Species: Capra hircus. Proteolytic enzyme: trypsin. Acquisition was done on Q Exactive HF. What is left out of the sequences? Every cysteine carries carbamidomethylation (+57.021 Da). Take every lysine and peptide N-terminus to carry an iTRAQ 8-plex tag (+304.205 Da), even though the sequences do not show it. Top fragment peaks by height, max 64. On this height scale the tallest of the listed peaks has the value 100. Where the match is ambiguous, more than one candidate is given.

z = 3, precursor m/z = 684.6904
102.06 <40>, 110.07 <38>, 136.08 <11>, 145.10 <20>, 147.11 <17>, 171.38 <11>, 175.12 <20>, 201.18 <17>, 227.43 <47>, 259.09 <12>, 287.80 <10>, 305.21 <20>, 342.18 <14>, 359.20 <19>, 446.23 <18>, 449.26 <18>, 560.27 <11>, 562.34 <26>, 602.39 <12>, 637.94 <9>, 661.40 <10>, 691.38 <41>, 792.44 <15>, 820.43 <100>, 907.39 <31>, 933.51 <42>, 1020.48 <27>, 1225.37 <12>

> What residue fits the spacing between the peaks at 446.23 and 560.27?
The interval measures 114.04 and matches asparagine (N), residue mass 114.04.

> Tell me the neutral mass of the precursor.
The value is 2051.049 Da, the product of (m/z − 1.00728) and 3.

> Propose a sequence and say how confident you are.
SGLEELVLSEMNSPSR
Match probability: 0.99

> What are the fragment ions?
* 820.43 = b5
* 933.51 = b6
* 691.38 = b4
* 102.06 = E immonium
* 907.39 = y8
* 1020.48 = y9
* 562.34 = b3
* 305.21 = intact tag
* 175.12 = y1
* 359.20 = y3
* 446.23 = y4
* 449.26 = b2
* 792.44 = a5
* 342.18 = y3-NH3
* 259.09 = int EE
* 560.27 = y5

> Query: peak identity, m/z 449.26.
Assignment for m/z 449.26: b2, i.e. the first 2 residues (SG), charge 1+.

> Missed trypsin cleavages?
Missed cleavages: none.

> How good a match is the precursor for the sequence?
The expected m/z is 684.6910, making the error -0.9 ppm.